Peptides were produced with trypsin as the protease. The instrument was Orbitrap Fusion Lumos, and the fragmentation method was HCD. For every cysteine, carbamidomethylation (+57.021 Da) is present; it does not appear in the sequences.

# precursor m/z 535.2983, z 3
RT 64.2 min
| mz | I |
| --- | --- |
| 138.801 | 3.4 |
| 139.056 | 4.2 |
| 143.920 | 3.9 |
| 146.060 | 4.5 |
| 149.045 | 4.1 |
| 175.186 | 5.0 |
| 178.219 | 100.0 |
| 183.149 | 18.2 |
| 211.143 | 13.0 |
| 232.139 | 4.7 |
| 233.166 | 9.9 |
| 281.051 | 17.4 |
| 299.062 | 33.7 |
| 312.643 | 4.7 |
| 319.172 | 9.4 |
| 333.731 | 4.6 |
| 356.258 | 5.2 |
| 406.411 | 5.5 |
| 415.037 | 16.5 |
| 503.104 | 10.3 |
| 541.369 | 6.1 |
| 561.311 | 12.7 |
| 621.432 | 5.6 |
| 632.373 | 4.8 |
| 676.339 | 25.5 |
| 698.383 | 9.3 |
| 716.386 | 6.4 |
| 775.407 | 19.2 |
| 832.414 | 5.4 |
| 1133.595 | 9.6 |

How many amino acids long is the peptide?
It has 14 residues.

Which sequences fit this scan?
PIFISGTIVDK[GG]SGR
Posterior probability: 0.99
Also possible: none in contention

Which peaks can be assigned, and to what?
y5+ = 676.339 | y6+ = 775.407 | a2+ = 183.149 | b2+ = 211.143 | y4+ = 561.311 | y10+ = 1133.595 | y3+ = 319.172 | b7-H2O+ = 698.383 | b7+ = 716.386 | y2+ = 232.139

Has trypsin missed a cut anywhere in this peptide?
No missed sites.

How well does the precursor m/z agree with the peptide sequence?
The expected m/z is 535.2983, making the error +0.1 ppm.

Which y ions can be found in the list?
y2, y3, y4, y5, y6 and y10.

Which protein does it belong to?
Methionine synthase (MTR, Q99707), residues 221 to 234.